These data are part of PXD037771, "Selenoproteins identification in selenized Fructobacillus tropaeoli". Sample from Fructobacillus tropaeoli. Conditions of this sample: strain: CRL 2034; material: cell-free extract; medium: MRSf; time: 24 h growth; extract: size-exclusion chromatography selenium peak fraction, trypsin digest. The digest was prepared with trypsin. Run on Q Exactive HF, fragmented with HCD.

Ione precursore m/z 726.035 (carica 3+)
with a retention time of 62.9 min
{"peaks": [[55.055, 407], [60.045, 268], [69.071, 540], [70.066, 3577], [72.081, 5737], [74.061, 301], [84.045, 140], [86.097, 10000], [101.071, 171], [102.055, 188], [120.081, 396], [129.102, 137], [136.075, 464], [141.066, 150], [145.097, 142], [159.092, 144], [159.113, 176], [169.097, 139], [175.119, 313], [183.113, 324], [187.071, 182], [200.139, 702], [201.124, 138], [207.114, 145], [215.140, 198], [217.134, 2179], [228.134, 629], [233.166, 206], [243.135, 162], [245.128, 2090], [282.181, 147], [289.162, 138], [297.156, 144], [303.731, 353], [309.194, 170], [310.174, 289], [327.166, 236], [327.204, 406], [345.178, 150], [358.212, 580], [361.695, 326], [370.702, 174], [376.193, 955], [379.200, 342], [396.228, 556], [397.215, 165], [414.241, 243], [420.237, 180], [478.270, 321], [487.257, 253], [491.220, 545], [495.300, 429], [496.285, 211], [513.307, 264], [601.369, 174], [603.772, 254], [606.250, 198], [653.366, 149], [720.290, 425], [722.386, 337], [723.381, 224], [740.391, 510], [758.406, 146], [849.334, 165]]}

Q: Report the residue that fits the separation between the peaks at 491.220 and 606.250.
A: The interval measures 115.030 and matches aspartate (D), residue mass 115.027.

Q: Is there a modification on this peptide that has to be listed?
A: No.

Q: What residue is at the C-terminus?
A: Arginine (R)

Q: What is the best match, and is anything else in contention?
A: QVVSVGTSVIPFLENDDSNR
Confidence: 99%

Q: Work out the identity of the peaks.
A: 60.045 imm. S | 70.066 imm. P | 72.081 imm. V | 74.061 imm. T | 84.045 imm. E-H2O | 86.097 imm. L/I | 101.071 a(1) | 102.055 imm. E | 120.081 imm. F | 175.119 y(1) | 200.139 a(2) | 215.140 internal LE-CO | 217.134 internal PF-CO | 228.134 b(2) | 243.135 internal LE | 245.128 internal PF | 289.162 y(2) | 309.194 b(3)-H2O | 310.174 b(3)-NH3 | 327.204 b(3) | 345.178 internal SVGT | 358.212 internal IPF | 376.193 y(3) | 396.228 b(4)-H2O | 397.215 b(4)-NH3 | 414.241 b(4) | 487.257 internal PFLE | 491.220 y(4) | 495.300 b(5)-H2O | 496.285 b(5)-NH3 | 513.307 b(5) | 603.772 y(10)++ | 606.250 y(5) | 653.366 b(7)-H2O | 720.290 y(6) | 740.391 b(8)-H2O | 758.406 b(8) | 849.334 y(7)